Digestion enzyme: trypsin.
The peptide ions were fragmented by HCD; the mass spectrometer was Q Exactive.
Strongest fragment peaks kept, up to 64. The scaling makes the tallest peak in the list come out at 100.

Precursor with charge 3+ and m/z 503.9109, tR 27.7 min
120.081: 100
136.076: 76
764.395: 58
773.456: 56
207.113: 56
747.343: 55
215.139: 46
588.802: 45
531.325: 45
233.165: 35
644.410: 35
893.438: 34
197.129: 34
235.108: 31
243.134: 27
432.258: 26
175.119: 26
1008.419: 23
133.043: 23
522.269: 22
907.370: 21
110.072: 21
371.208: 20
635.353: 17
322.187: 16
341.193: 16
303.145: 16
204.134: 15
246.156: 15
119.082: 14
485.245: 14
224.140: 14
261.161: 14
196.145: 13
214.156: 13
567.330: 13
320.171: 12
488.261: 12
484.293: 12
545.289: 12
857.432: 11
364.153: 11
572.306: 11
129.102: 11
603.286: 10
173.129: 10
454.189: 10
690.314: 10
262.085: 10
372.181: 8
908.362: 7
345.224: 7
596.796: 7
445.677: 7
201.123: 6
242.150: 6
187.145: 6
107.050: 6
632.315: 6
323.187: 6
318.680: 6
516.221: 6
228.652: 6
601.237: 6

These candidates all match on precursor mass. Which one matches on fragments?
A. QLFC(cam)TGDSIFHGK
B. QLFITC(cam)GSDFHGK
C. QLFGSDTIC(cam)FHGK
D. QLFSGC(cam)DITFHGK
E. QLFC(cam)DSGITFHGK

Candidate B. Matched b and y fragment ions: 4 for A, 10 for B, 4 for C, 4 for D and 4 for E.

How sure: 0.99
Fragment ions: 120.08 (imm. F); 747.34 (y7); 1008.42 (y9); 133.04 (imm. C(cam)); 907.37 (y8); 110.07 (imm. H); 371.21 (b3-H2O); 341.19 (y3); 204.13 (y2); 224.14 (b2-H2O); 214.16 (a2); 488.26 (y4); 484.29 (b4-H2O); 129.10 (y1-H2O); 603.29 (y5); 454.19 (y8 2+); 690.31 (y6); 445.68 (y8-NH3 2+); 242.15 (b2)